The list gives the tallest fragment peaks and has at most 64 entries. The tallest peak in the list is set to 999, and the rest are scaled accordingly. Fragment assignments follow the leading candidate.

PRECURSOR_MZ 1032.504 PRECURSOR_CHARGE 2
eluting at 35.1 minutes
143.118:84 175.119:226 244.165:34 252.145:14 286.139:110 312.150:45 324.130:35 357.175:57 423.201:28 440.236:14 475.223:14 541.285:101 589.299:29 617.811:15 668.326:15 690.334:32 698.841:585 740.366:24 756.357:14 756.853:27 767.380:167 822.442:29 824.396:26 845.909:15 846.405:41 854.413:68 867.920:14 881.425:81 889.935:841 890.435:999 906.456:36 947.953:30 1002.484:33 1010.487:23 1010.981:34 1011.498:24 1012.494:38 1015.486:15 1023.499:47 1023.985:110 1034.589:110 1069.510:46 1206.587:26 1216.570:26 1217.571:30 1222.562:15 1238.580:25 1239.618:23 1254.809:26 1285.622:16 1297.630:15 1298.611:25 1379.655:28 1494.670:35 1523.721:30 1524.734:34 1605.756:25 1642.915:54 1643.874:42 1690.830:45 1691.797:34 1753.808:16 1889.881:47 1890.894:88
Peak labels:
- 175.119: y1
- 440.236: y3
- 541.285: y4
- 767.380: y6
- 698.841: y10++
- 756.357: y11++
- 854.413: y13++
- 889.935: y14++
- 286.139: b2
- 357.175: b3
- 668.326: b6
- 1297.630: b10
- 1523.721: b12
- 1889.881: b15
- 906.456: y7-NH3
- 1069.510: y8-NH3
- 1379.655: y10-NH3
- 690.334: y10-NH3++
- 1494.670: y11-NH3
- 845.909: y13-NH3++
- 881.425: y14-NH3++
- 143.118: a1
- 1023.499: precursor-H2O++
- 1023.985: precursor-NH3++
- 890.435: y14++ M+1
- 1524.734: b12 M+1
- 1890.894: b15 M+1
Possible identities:
  [+57.0215]-LDAPVDYFYRPETQHR 0.55
  LD[+57.0215]APVDYFYRPETQHR 0.15
  something unlisted 0.30
Measured neutral mass: 2062.993 Da

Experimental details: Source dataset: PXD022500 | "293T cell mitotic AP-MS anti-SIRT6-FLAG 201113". Source species: Homo sapiens. Sample conditions: strain: HEK293T; material: cells; treatment: paclitaxel (mitotic arrest); time: mitosis; medium: DMEM with 10% fetal bovine serum; extract: anti-FLAG immunoprecipitation, in-gel digest. Protease: trypsin. The instrument was Q Exactive HF, and the fragmentation method was HCD.